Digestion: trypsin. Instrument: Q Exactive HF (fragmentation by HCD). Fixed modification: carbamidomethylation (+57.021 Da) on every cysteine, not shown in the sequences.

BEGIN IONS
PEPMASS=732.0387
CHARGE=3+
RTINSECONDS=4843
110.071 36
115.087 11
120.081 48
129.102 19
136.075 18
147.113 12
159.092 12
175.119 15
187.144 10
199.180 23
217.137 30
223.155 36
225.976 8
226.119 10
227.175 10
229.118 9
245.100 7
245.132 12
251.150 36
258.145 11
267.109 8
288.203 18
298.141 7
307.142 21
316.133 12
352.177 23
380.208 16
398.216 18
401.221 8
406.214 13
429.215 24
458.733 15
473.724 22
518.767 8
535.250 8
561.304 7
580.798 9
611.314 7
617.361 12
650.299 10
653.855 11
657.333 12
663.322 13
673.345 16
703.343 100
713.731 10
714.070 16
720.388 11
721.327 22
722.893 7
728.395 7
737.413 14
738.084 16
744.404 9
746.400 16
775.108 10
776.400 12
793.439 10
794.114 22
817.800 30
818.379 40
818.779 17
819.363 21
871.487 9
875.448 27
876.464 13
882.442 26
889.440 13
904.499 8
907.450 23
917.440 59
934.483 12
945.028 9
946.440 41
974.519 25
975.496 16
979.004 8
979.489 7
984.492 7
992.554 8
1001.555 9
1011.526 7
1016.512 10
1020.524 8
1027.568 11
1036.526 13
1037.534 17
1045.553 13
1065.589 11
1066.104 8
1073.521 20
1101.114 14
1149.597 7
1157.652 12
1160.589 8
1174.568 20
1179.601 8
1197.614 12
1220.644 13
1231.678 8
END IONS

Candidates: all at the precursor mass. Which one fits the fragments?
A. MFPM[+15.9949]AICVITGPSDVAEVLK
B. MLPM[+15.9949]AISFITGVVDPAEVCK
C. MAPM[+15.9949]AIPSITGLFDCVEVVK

It is B, MLPM[+15.9949]AISFITGVVDPAEVCK.

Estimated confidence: 98%
Peak assignments: 703.343 -> y6 | 917.440 -> y8 | 120.081 -> imm. F | 818.379 -> y7 | 217.137 -> a2 | 429.215 -> internal LPM[+15.9949]A | 352.177 -> y6++ | 907.450 -> b8 | 307.142 -> y2 | 1174.568 -> y11 | 1073.521 -> y10 | 129.102 -> y1-H2O | 975.496 -> y18++ | 673.345 -> b6 | 889.440 -> b8-H2O | 663.322 -> internal PM[+15.9949]AISF | 406.214 -> y3 | 316.133 -> internal PM[+15.9949]A | 245.132 -> b2 | 147.113 -> y1 | 258.145 -> internal TGV | 1016.512 -> y9 | 1020.524 -> b9 | 1160.589 -> b11-H2O | 535.250 -> y4 | 298.141 -> internal PAE